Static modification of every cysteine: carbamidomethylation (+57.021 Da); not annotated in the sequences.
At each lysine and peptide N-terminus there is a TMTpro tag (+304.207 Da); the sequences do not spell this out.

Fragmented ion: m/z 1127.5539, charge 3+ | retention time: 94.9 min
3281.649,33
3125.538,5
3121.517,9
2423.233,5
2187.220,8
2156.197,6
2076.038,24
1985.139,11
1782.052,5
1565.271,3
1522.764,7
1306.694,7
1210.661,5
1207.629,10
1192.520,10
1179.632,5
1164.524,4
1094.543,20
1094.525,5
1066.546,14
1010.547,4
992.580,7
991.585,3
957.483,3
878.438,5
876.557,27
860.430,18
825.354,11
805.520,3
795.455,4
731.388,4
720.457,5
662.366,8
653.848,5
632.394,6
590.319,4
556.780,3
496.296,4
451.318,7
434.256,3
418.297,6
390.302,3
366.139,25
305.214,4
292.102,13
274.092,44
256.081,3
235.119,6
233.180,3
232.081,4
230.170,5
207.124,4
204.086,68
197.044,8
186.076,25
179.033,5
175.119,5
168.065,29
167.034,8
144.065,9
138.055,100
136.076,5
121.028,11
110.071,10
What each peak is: y5 876.557, y16 2076.038, b7-H3PO4 1094.543, b5-H3PO4 860.430, H immonium 110.071, b7 1192.520, b8-H3PO4 1207.629, b3 662.366, y11 1522.764, y9 1306.694, b1 418.297, y9++ 653.848, y19 2423.233, y1 175.119, a7 1164.524, y6++ 496.296, b4-H3PO4 731.388, cleaved tag 305.214, y6 991.585, b6-H3PO4 957.483, y4 805.520, a1 390.302
Likeliest peptide: IEDS(+79.97)EPHIPLIDDTDAEDDAPTKR
Conf.: 99%
Mods: phosphorylation on S4 | Formula: C129[13C]14H229N32[15N]4O55P | Calculated mass: 3379.6318 Da | Error: +2.4 ppm | Share of listed intensity explained: 26% | Bonds covered: 11 of 23 | Precursor neutral mass: 3379.640 Da | Stretches of unproven order: E2-D3, S4-E5, P6-H7, P9-D13, T14-D15, A16-D18, P21-K23

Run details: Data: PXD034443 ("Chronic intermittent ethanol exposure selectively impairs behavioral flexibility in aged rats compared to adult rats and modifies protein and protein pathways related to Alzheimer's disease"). Sample from Rattus norvegicus. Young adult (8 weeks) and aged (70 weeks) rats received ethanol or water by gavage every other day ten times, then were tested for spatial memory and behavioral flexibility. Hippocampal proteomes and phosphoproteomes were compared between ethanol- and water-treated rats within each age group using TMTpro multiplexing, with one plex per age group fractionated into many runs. Experimental condition: material: hippocampus; time: aged (70 weeks old at start); extract: phosphopeptide enrichment; tmt mix: ethanol gavage and water gavage rats; fraction: 4. Proteins were subjected to digestion with trypsin. MS instrument: Q Exactive HF.